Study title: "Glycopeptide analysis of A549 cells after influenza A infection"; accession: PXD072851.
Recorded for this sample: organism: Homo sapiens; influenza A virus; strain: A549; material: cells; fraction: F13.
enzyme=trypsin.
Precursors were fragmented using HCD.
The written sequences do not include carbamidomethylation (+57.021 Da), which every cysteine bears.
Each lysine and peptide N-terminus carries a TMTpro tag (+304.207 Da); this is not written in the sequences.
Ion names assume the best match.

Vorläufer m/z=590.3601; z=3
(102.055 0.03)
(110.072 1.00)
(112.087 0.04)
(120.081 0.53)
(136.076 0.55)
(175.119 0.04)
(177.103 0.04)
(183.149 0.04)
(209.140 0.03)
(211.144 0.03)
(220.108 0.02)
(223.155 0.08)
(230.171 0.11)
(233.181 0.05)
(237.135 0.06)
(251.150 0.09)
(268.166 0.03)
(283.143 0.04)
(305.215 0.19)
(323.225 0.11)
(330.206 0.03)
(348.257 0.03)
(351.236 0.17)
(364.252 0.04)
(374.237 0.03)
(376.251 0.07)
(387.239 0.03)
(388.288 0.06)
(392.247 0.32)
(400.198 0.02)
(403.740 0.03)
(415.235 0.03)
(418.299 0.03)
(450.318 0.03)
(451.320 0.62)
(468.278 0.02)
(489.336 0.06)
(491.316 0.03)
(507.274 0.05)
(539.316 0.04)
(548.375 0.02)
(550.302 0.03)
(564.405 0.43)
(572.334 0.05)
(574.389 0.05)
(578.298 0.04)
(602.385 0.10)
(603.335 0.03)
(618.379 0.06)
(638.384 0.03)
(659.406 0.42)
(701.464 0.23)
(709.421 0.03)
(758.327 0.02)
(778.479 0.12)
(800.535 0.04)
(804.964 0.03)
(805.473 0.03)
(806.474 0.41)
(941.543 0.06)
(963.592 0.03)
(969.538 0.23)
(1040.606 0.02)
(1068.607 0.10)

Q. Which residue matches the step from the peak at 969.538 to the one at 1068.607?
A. Observed difference: 99.069. Matching residue: valine (V). Residue mass: 99.068.

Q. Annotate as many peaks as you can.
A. 451.320 -> y1 +K, 564.405 -> y2 +L, 701.464 -> y3 +H, 351.236 -> y3(2+), 800.535 -> y4 +V, 963.592 -> y5 +Y, 392.247 -> b1 +S, 602.385 -> b3 +PL, 659.406 -> b4 +G, 806.474 -> b5 +F, 969.538 -> b6 +Y, 1068.607 -> b7 +V, 603.335 -> b8(2+) +H, 364.252 -> a1, 574.389 -> a3, 778.479 -> a5, 941.543 -> a6, 1040.606 -> a7, 183.149 -> internal PL-28, 209.140 -> internal VH-28, 211.144 -> internal PL, 223.155 -> internal HL-28, 237.135 -> internal VH, 251.150 -> internal HL, 268.166 -> internal PLG, 400.198 -> internal YVH, 415.235 -> internal PLGF, 578.298 -> internal PLGFY, 110.072 -> immonium H, 120.081 -> immonium F, 136.076 -> immonium Y, 305.215 -> tag ion

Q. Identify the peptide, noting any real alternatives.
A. SPLGFYVHLK
Assignment confidence: very strong

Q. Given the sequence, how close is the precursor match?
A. The m/z should be 590.3584 in theory, so the error is +2.9 ppm.

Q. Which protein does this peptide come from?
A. RNA-binding protein 12B (RBM12B, Q8IXT5, Homo sapiens), residues 280 to 289.

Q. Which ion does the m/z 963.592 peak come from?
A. At m/z 963.592: y5, corresponding to the last 5 residues (YVHLK), charge 1+.